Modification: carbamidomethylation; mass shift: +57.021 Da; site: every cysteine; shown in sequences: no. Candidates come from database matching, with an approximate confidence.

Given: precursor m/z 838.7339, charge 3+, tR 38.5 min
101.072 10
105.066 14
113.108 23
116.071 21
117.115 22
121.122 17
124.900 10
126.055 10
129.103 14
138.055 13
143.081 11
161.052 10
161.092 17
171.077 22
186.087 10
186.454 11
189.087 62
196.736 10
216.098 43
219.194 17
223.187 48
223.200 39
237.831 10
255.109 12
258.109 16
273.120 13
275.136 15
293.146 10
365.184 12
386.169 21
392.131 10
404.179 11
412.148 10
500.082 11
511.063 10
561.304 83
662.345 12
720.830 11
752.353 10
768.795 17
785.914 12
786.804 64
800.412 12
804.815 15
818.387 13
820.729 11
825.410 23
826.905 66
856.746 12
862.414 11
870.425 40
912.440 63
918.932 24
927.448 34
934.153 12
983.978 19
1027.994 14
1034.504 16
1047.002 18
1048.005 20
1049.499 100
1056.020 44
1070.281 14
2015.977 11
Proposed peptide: STSQGSINSPVYSR[+0.9840]HSYTPTTSR
Estimated probability: 0.80
Other contenders: STSQGSIN[+0.9840]SPVYSRHSYTPTTSR 0.20
The doubt is over which residue is modified.
Protein: Actin-binding LIM protein 1 (ABLIM1, O14639) | Organism: Homo sapiens
Fragment ions (top candidate):
101.072 10 imm. Q
105.066 14 ?
113.108 23 ?
116.071 21 ?
117.115 22 ?
121.122 17 ?
124.900 10 ?
126.055 10 ?
129.103 14 ?
138.055 13 ?
143.081 11 ?
161.052 10 ?
161.092 17 a_2
171.077 22 b_2-H2O
186.087 10 internal-QG
186.454 11 ?
189.087 62 b_2
196.736 10 ?
216.098 43 internal-SQ
219.194 17 ?
223.187 48 ?
223.200 39 ?
237.831 10 ?
255.109 12 internal-SQG-H2O
258.109 16 b_3-H2O
273.120 13 internal-SQG
275.136 15 ?
293.146 10 ?
365.184 12 ?
386.169 21 b_4-H2O
392.131 10 ?
404.179 11 b_4
412.148 10 ?
500.082 11 ?
511.063 10 ?
561.304 83 y_5
662.345 12 y_6
720.830 11 ?
752.353 10 ?
768.795 17 ?
785.914 12 ?
786.804 64 ?
800.412 12 ?
804.815 15 ?
818.387 13 y_14-NH3^2
820.729 11 ?
825.410 23 y_7
826.905 66 y_14^2
856.746 12 ?
862.414 11 ?
870.425 40 y_15^2
912.440 63 y_8
918.932 24 y_16-NH3^2
927.448 34 y_16^2
934.153 12 ?
983.978 19 y_17^2
1027.994 14 ?
1034.504 16 ?
1047.002 18 y_19-H2O^2
1048.005 20 ?
1049.499 100 y_9
1056.020 44 y_19^2
1070.281 14 ?
2015.977 11 ?

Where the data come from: The biological source of the sample is Homo sapiens. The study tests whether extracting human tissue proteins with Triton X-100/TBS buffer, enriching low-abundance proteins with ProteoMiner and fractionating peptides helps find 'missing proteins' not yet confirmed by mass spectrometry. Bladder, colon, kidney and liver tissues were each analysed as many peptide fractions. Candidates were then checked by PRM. Digestion enzyme: trypsin. The fragments were produced by HCD.